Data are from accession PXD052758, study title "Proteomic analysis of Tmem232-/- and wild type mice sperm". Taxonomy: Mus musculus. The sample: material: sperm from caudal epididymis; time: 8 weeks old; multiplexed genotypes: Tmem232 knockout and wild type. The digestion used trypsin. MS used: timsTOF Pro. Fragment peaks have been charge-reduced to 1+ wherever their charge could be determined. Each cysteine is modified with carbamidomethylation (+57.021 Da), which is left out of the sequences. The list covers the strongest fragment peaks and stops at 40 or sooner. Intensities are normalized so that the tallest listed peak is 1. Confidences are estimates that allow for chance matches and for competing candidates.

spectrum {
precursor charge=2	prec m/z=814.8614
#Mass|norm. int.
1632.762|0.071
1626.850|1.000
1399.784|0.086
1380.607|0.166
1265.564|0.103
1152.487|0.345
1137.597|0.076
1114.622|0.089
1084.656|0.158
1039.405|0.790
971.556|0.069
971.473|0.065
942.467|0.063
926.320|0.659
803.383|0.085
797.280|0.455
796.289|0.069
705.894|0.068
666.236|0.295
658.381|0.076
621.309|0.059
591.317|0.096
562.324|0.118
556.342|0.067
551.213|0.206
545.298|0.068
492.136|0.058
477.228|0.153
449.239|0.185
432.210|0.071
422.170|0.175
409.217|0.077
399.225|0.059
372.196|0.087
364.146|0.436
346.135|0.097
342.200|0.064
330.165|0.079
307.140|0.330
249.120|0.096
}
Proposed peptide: FTDLLLEMDEN(deam)CK, probability 0.99
Mods: deamidation on N11; Theoretical neutral mass: 1627.7110 Da; Matched intensity: 63%; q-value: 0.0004; Protein match: CUB and zona pellucida-like domain-containing protein 1 (Cuzd1, P70412); Location: 196-208; Protein's organism: Mus musculus; Neutral mass: 1627.708 Da
Fragment matches:
ion	m/z
y2	307.140
y3	422.170
y4	551.213
y5	666.236
y6	797.280
y7	926.320
y8	1039.405
y9	1152.487
y10	1265.564
y11	1380.607
b2	249.120
b3	364.146
b4	477.228
b3-H2O	346.135
a4	449.239
int TDL	330.165
int DLL	342.200